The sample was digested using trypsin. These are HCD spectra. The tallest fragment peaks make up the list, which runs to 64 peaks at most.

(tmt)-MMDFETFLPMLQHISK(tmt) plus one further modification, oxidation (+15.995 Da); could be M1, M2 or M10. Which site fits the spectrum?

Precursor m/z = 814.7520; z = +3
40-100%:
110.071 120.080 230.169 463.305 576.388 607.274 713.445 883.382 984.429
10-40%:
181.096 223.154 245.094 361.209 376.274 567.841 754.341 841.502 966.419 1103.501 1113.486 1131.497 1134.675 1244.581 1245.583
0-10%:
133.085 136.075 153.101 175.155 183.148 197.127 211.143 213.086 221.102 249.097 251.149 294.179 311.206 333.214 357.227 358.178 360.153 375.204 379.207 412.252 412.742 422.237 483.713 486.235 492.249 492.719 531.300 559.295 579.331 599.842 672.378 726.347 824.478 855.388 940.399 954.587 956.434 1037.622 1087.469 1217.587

Placement on M10 fits b(3) at 607.274, b(5) at 883.382 and b(6) at 984.429; placement on M2 does not. On the basis of b(3) at 607.274, b(5) at 883.382 and b(6) at 984.429, the site that fits is M10, not M1. Assigned site M10: (tmt)-MMDFETFLPM(ox)LQHISK(tmt).

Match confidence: 99%
Explained peaks:
376.274 y(1)
463.305 y(2)
576.388 y(3)
713.445 y(4)
357.227 y(4)²⁺
841.502 y(5)
954.587 y(6)
599.842 y(8)²⁺
361.209 b(1)
492.249 b(2)
607.274 b(3)
754.341 b(4)
883.382 b(5)
984.429 b(6)
1131.497 b(7)
1244.581 b(8)
824.478 y(5)-NH3
412.252 y(5)-H2O²⁺
412.742 y(5)-NH3²⁺
1037.622 y(7)-CH4SO
1134.675 y(8)-CH4SO
567.841 y(8)-CH4SO²⁺
966.419 b(6)-H2O
1113.486 b(7)-H2O
333.214 a(1)
726.347 a(4)
855.388 a(5)
956.434 a(6)
1103.501 a(7)
183.148 LP-CO internal
211.143 LP internal
223.154 HI-CO internal
245.094 PM(ox) internal
251.149 HI internal
358.178 LPM(ox) internal
379.207 LQH internal
486.235 PM(ox)LQ internal
110.071 Imm-H
120.080 Imm-F
230.169 whole tag
1245.583 b(8) iso1